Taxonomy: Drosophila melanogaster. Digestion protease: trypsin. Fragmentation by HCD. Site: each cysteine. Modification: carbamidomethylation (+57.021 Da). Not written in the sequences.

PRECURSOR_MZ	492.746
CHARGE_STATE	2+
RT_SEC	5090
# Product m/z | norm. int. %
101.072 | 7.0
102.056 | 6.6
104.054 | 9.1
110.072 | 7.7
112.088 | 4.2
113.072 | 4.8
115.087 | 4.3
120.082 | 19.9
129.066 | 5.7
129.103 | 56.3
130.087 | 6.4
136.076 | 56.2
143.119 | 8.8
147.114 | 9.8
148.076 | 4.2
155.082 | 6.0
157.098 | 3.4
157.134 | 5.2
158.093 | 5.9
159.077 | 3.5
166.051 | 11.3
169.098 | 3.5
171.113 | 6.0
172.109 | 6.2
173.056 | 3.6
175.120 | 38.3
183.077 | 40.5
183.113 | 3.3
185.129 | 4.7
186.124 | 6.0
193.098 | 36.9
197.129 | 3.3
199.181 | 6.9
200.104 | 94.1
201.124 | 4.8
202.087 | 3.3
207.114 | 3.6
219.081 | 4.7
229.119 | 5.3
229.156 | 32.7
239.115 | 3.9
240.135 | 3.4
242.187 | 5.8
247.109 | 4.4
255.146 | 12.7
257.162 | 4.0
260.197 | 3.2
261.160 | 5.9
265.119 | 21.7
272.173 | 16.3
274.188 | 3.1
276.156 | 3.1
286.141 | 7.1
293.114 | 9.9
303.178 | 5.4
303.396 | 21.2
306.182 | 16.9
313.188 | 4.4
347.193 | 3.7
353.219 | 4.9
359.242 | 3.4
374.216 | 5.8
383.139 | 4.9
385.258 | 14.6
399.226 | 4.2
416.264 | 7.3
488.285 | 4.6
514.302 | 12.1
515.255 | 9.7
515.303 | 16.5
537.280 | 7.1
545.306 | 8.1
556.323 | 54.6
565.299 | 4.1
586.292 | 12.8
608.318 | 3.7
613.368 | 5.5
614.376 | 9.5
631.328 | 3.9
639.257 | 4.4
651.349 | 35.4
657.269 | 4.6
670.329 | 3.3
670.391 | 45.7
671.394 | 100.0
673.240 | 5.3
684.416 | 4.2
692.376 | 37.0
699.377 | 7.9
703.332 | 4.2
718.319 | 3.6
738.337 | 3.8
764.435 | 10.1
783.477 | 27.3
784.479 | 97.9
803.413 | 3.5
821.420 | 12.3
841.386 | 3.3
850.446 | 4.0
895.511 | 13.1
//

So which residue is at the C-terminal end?
The residue is arginine (R).

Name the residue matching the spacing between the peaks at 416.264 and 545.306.
The gap comes to 129.042. The residue that fits is glutamate (E), residue mass 129.043.

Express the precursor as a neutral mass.
The calculation (m/z − 1.00728) × 2 returns 983.477 Da.

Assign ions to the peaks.
mz,ion
175.120,y1 +R
416.264,y3 +QL
545.306,y4 +E
692.376,y5 +F
821.420,y6 +E
293.114,b2 +YE
158.093,y1-NH3
803.413,y6-H2O
265.119,a2
101.072,Imm-Q
102.056,Imm-E
112.088,Imm-R-NH3
120.082,Imm-F
136.076,Imm-Y

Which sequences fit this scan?
YEFEQLR [confident]

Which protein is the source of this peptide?
NAD kinase 2, mitochondrial (Nadk2, A0A0B4KEG0), residues 37 to 43.

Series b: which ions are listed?
b2.

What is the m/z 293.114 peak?
It is b2 at m/z 293.114: the first 2 residues (YE), charge 1+.